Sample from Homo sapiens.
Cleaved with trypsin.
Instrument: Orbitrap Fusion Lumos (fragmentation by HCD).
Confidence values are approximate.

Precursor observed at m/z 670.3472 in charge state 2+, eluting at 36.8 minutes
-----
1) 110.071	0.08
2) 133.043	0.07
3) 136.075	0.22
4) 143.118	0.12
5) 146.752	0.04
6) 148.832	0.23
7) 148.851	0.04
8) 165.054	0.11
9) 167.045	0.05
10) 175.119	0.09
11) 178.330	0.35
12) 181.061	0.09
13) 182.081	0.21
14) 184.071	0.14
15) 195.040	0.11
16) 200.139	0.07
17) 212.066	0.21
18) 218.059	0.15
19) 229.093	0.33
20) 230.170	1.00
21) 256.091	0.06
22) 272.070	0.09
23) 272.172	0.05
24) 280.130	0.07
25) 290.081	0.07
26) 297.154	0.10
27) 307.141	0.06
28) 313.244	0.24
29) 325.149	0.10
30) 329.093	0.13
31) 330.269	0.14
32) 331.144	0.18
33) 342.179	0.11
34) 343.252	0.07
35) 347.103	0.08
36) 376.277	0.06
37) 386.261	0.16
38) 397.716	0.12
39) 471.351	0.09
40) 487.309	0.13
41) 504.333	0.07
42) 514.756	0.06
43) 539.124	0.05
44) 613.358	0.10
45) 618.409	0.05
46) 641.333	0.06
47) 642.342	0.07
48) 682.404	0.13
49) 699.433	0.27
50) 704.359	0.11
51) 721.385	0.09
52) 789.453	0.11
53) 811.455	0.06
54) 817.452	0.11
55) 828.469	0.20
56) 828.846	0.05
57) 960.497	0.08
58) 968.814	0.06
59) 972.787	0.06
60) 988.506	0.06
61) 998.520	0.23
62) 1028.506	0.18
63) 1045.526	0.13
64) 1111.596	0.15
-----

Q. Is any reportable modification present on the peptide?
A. Yes (a TMT 6/10/11-plex tag on K4 and carbamidomethylation on C6).

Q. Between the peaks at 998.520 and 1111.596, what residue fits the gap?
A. Taking the difference yields 113.076, in agreement with leucine or isoleucine (L/I), residue mass 113.084.

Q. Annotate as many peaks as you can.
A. y1 +Y 182.081; y6 998.520; y7 +L 1111.596; b2 +NN 229.093; b3 +L 342.179; b4 +K[+229.1629] 699.433; b5 +E 828.469; b6 +C[+57.0215] 988.506; b7 +G 1045.526; b2-17 212.066; b3-17 325.149; b4-17 682.404; b5-17 811.455; b7-17 1028.506; b7-17(2+) 514.756; int(EC[+57.0215]G-18) 329.093; int(C[+57.0215]GL) 331.144; int(EC[+57.0215]G) 347.103; int(K[+229.1629]EC[+57.0215]G) 704.359; imm C(cam) 133.043; imm Y 136.075; cleaved tag 230.170

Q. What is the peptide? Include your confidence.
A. NNLK[+229.1629]EC[+57.0215]GLY - almost certain

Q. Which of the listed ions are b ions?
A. b2, b3, b4, b5, b6 and b7.

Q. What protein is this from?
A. Guanine nucleotide-binding protein G(i) subunit alpha-3 (GNAI3, P08754), residues 346 to 354.

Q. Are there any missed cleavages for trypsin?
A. 1 found, after K4.